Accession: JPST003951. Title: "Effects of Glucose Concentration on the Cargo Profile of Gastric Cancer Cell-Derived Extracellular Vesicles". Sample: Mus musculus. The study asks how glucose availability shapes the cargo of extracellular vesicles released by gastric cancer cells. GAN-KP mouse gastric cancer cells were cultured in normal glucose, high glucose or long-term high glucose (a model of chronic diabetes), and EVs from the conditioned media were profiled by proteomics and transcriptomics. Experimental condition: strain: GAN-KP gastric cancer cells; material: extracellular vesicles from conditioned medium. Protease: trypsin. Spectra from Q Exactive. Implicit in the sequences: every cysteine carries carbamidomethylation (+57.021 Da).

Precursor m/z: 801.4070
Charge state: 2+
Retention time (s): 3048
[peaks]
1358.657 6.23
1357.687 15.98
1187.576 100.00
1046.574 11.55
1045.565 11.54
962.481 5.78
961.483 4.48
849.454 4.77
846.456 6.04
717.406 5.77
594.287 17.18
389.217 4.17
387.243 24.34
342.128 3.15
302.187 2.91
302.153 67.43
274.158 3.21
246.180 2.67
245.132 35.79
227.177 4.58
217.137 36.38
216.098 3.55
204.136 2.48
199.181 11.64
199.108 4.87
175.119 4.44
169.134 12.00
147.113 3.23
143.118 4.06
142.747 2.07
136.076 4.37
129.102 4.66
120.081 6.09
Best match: IMGIPEDEQMGLLR
Certainty: 99%
Modifications: none | Molecular formula: C68H116N18O22S2 | Calculated monoisotopic mass: 1600.7953 Da | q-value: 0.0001 | Species: Mus musculus | Order not fixed by the main ion series: I1-M2, P5-E6, Q9-L13
Fragment matches: y1 = 175.119, int(LL-28) = 199.181, a2 = 217.137, int(LL) = 227.177, b2 = 245.132, a3 = 274.158, b3 = 302.153, int(PED) = 342.128, y10(2+) = 594.287, y6 = 717.406, y7 = 846.456, y8 = 961.483, y10 = 1187.576, y12 = 1357.687